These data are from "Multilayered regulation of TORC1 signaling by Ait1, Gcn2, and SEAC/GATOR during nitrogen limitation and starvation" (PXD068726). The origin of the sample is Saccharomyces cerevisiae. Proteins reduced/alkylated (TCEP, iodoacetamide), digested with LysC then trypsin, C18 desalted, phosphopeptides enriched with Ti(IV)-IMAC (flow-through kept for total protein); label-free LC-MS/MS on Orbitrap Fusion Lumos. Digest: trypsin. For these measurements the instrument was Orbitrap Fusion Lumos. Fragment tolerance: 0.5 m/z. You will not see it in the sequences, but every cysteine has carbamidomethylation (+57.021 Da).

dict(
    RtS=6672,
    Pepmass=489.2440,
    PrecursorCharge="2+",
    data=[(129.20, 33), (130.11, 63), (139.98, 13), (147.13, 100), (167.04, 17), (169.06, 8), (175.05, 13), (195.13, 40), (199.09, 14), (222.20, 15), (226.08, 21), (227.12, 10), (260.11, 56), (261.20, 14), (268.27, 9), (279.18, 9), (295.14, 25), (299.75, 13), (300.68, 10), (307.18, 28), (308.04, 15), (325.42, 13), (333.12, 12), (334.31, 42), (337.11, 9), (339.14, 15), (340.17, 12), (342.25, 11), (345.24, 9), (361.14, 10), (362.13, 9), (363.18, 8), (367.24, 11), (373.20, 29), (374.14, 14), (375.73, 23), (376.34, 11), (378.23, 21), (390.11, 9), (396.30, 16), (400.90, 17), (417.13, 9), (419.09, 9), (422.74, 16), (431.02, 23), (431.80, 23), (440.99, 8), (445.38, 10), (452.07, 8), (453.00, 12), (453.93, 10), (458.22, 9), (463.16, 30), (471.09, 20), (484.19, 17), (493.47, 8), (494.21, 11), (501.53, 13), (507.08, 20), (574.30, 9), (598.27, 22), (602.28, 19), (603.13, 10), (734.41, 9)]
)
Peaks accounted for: 147.13 -> y1+, 376.34 -> y3+, 260.11 -> b2+, 373.20 -> b3+, 602.28 -> b5+, 129.20 -> y1-H2O+, 130.11 -> y1-NH3+, 484.19 -> b4-NH3+, 345.24 -> a3+, 603.13 -> b5+ isotope
Peptide: QMLQTNDK
Assignment confidence: 0.50
Next best: anything else (confidence 0.50)